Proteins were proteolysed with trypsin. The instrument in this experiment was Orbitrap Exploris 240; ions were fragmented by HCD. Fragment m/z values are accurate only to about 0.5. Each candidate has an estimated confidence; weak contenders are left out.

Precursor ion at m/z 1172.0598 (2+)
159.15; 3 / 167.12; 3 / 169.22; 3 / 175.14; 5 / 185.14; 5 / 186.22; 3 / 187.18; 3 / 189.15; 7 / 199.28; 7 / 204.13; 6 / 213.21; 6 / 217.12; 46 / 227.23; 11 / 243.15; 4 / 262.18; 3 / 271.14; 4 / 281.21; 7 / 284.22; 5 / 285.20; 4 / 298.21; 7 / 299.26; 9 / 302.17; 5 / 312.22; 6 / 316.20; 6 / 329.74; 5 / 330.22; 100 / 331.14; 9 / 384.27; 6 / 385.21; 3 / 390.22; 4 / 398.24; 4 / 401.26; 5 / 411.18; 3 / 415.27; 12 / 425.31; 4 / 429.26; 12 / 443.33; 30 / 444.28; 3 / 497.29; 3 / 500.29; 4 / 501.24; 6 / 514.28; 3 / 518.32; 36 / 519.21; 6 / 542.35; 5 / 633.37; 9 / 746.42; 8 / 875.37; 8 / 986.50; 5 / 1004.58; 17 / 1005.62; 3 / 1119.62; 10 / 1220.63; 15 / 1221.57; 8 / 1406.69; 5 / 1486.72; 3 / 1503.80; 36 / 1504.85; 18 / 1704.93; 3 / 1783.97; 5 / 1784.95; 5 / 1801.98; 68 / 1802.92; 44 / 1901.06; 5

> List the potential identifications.
SEIIVPSNPWTDEEIDQQSR
ID confidence: confident, 99%

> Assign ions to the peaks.
- imm(W), 159.15
- y1, 175.14
- a2, 189.15
- b2-H2O, 199.28
- b2, 217.12
- y2, 262.18
- a3, 302.17
- b3-H2O, 312.22
- b3, 330.22
- y3, 390.22
- a4, 415.27
- b4-H2O, 425.31
- b4, 443.33
- b4 isotope, 444.28
- y4-H2O, 500.29
- y4-NH3, 501.24
- y4, 518.32
- y4 isotope, 519.21
- b5, 542.35
- y5, 633.37
- y6, 746.42
- y7, 875.37
- y8-H2O, 986.50
- y8, 1004.58
- y8 isotope, 1005.62
- y9, 1119.62
- y10, 1220.63
- y10 isotope, 1221.57
- y11, 1406.69
- y12-NH3, 1486.72
- y12, 1503.80
- y12 isotope, 1504.85
- y14, 1704.93
- y15-H2O, 1783.97
- y15-H2O isotope, 1784.95
- y15, 1801.98
- y15 isotope, 1802.92
- y16, 1901.06

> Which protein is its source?
limulus clotting factor C (LOC724971, A0A7M7L405), residues 551 to 570.